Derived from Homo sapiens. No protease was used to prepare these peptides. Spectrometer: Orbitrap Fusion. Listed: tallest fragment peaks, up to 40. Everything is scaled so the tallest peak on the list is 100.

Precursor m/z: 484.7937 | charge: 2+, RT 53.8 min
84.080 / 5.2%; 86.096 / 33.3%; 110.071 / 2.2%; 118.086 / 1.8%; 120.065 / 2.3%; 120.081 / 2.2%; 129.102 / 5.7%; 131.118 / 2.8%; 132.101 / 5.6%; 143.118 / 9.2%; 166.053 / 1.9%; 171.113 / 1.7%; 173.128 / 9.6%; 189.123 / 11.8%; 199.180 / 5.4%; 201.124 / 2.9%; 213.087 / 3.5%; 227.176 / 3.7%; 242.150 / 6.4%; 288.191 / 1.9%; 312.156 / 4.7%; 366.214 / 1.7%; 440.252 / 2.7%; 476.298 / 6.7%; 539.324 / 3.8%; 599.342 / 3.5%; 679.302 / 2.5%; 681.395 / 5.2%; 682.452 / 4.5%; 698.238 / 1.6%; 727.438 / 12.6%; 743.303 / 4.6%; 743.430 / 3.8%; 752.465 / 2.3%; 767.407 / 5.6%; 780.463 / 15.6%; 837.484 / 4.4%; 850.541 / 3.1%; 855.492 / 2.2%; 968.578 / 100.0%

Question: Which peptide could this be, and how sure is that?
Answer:
1. LQKPDVVGI | 0.99

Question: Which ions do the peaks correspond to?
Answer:
ion	m/z
imm K-NH3	84.08
imm L/I	86.10
y1+	132.10
y2-H2O+	171.11
y2+	189.12
b2+	242.15
y3+	288.19
internal-PDV	312.16
internal-KPDV	440.25
y6+	599.34
b6+	681.40
y7+	727.44
a7+	752.47
b7+	780.46
b8+	837.48
y8+	855.49
prec+	968.58

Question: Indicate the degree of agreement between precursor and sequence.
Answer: The m/z should be 484.7924 in theory, so the error is +2.7 ppm.

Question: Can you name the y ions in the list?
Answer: y1, y2, y3, y6, y7 and y8.